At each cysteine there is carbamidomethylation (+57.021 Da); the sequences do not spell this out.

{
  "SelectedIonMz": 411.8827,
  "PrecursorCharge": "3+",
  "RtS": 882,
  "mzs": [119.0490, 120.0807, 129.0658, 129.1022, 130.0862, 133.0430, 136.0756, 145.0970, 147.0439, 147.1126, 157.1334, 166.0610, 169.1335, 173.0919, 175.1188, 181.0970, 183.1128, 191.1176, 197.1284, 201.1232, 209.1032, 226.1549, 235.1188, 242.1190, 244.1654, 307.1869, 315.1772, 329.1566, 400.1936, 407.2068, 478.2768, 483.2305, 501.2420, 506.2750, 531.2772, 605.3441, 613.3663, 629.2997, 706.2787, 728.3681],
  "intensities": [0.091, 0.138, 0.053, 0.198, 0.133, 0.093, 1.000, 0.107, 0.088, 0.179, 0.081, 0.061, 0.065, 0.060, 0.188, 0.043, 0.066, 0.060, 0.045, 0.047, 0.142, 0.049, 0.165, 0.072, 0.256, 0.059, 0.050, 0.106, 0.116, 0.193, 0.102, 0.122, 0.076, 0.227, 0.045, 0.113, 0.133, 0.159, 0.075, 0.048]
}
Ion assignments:
* 175.1188 = y1 +R
* 407.2068 = y3 +TM
* 506.2750 = y4 +V
* 605.3441 = y5 +V
* 329.1566 = b3 +RGD
* 400.1936 = b4 +A
* 501.2420 = b5 +T
* 629.2997 = b6 +Q
* 728.3681 = b7 +V
* 483.2305 = b5-H2O
* 242.1190 = b5-H2O++
Rank 1: RGDATQVVTMR
Certainty: firm, 99%
Modified residues: none; Elemental formula: C49H88N18O17S; Theoretical neutral mass: 1232.6296 Da; Cleavages seen: 7 of 10; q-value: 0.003; Neutral mass: 1232.626 Da; Stretches of unproven order: R1-D3, T9-M10

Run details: Protease for the digest: trypsin. Precursors were fragmented using HCD; instrument: Orbitrap Fusion.